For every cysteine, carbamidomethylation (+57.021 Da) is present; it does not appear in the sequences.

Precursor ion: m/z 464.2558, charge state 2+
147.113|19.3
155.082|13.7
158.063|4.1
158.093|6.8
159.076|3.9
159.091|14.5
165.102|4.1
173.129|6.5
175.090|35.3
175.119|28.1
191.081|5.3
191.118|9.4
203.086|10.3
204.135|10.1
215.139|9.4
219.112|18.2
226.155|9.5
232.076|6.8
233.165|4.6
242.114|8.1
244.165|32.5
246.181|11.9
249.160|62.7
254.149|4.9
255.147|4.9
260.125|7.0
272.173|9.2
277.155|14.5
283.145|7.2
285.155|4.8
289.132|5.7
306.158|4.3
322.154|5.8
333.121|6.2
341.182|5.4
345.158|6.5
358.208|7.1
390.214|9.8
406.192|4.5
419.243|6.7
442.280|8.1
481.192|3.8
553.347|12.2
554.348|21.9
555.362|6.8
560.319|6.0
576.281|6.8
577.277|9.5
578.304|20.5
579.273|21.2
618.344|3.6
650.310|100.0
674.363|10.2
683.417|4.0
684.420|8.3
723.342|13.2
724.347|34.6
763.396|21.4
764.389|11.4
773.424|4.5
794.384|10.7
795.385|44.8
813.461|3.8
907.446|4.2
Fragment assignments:
147.113 → y(1) +K
204.135 → y(2) +G
390.214 → y(3) +W
560.319 → y(5) +GL
674.363 → y(6) +N
773.424 → y(7) +V
155.082 → b(2) +AT[-18.0106]
254.149 → b(3) +V
763.396 → b(8)-H2O
226.155 → a(3)
159.091 → immonium W
Possible sequences:
  AT[-18.0106]VNGLWGK - uncertain, 40%

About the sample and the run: The sample is from Rattus norvegicus. Sample conditions: strain: Sprague-Dawley; material: liver; treatment: disulfiram; dose: 100 mg/kg body weight; medium: standard diet; time: 12 weeks. The digest was prepared with trypsin. Mass spectrometer: Q Exactive. Fragmentation method: HCD.